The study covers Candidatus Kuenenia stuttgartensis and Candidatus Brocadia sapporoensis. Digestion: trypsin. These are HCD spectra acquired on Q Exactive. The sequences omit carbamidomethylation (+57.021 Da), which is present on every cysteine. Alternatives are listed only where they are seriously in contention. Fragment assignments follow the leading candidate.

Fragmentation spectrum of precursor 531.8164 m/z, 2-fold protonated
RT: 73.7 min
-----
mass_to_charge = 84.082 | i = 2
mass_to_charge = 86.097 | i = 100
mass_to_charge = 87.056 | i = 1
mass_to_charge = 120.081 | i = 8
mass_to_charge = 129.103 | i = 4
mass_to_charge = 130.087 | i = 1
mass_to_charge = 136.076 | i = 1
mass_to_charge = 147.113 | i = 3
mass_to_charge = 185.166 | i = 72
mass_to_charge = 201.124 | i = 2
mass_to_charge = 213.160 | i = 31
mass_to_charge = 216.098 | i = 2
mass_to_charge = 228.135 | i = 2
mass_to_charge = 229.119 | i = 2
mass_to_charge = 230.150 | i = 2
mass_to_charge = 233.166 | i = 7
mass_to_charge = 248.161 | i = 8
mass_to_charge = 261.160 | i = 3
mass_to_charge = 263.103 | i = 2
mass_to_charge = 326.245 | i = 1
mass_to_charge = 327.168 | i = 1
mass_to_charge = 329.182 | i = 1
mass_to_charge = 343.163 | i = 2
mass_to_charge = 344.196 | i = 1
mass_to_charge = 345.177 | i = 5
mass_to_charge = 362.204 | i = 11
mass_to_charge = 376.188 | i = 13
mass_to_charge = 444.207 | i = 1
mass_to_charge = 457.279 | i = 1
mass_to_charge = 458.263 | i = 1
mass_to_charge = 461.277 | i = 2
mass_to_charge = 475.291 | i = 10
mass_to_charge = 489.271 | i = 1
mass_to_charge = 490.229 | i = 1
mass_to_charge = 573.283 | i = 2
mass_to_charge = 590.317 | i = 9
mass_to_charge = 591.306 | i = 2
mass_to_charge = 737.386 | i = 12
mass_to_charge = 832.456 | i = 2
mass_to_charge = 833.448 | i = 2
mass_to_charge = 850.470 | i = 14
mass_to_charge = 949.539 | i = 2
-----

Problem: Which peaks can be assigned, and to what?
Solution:
- 147.113: y1
- 248.161: y2
- 362.204: y3
- 475.291: y4
- 590.317: y5
- 737.386: y6
- 850.470: y7
- 949.539: y8
- 213.160: b2
- 326.245: b3
- 129.103: y1-H2O
- 130.087: y1-NH3
- 230.150: y2-H2O
- 344.196: y3-H2O
- 345.177: y3-NH3
- 457.279: y4-H2O
- 458.263: y4-NH3
- 832.456: y7-H2O
- 833.448: y7-NH3
- 185.166: a2
- 201.124: int DL-CO
- 216.098: int NT
- 228.135: int LN
- 229.119: int DL
- 233.166: int LF-CO
- 261.160: int LF
- 263.103: int FD
- 329.182: int LNT
- 343.163: int DLN
- 376.188: int LFD
- 444.207: int DLNT
- 489.271: int LFDL
- 490.229: int FDLN
- 84.082: imm(K-NH3)
- 86.097: imm(L/I)
- 87.056: imm(N)
- 120.081: imm(F)

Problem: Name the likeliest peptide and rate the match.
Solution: IVLFDLNTK
P(correct): 0.99

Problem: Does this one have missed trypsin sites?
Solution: No site was missed.

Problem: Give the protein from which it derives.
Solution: Hydrazine synthase subunit alpha (kuste2861, Q1Q0T2, Kuenenia stuttgartiensis), residues 86 to 94.